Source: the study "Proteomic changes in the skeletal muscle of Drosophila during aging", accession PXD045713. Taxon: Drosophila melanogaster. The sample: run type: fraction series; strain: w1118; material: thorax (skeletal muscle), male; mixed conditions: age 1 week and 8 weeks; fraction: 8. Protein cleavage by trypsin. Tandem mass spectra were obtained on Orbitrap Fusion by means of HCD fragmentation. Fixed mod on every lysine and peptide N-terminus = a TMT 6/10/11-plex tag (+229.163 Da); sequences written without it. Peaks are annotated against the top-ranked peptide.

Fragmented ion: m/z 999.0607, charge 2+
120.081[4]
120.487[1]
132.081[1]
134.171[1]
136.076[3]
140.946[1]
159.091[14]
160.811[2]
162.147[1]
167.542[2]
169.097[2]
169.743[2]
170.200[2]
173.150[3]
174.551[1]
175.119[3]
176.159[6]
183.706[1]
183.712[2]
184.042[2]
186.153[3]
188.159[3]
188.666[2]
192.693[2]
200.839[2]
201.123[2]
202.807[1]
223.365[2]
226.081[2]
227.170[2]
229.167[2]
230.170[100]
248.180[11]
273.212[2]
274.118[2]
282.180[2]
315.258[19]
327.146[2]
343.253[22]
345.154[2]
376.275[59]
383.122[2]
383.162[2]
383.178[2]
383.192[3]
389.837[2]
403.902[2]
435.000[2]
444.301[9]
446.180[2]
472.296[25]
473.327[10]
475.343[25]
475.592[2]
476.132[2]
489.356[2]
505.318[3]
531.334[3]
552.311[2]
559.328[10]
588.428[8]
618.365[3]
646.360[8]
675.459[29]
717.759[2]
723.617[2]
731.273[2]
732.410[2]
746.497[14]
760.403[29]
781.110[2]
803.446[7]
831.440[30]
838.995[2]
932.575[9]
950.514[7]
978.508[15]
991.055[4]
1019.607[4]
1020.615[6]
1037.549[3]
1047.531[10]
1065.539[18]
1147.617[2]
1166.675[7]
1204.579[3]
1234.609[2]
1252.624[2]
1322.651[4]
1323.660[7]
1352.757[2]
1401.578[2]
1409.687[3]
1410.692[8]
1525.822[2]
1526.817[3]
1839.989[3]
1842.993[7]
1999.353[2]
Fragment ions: y1 +K = 376.28 | y2 +V = 475.34 | y3 +L = 588.43 | y4 +S = 675.46 | y5 +A = 746.50 | y6 +W = 932.58 | y7 +S = 1019.61 | y8 +F = 1166.68 | y12 = 1525.82 | b1 +L = 343.25 | b2 +E = 472.30 | b3 +S = 559.33 | b4 +S = 646.36 | b5 +N = 760.40 | b6 +A = 831.44 | b7 +F = 978.51 | b8 +S = 1065.54 | b10 +WA = 1322.65 | b11 +S = 1409.69 | b8-H2O = 1047.53 | a1 = 315.26 | a2 = 444.30 | a3 = 531.33 | a4 = 618.37 | a5 = 732.41 | a6 = 803.45 | a7 = 950.51 | a8 = 1037.55 | SL internal = 201.12 | SW internal = 274.12 | SWA-H2O internal = 327.15 | SWA internal = 345.15 | imm F = 120.08 | imm W = 159.09 | intact tag = 230.17 | y12 isotope = 1526.82
Peptide call: LESSNAFSWASLVK
Probability correct: 99%
Modified residues: only the fixed ones; Elemental formula: C86[13C]8H147N19[15N]2O26; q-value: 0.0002; From protein: Muscle-specific protein 300 kDa, isoform G (Msp300, M9MRJ4)